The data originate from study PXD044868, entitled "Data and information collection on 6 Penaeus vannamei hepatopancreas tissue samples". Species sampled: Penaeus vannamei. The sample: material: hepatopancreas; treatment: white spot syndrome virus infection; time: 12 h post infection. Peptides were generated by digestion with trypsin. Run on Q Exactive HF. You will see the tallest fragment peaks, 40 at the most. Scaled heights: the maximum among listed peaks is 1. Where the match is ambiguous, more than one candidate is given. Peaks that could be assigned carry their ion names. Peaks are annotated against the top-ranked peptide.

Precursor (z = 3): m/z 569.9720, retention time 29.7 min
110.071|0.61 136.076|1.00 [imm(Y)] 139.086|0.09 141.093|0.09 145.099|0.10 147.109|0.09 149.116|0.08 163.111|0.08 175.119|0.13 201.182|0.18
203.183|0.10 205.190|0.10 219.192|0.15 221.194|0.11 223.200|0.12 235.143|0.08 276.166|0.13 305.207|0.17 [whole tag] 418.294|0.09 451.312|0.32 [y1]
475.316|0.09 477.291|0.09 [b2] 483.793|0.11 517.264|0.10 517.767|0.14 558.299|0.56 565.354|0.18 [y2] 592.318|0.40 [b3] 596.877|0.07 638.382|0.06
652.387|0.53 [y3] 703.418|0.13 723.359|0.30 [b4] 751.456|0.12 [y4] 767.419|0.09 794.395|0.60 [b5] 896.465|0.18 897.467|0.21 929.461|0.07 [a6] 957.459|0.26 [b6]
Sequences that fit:
#1 [+304.2054]-TAN[+0.9840]MAYVSNK[+304.2054], probability 0.90
Formula: C60[13C]14H122N18[15N]2O23S
Calculated monoisotopic mass: 1706.9123 Da
Matched intensity: 50%
Bond coverage: 8 of 9
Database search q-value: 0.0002
Measured neutral mass: 1706.894 Da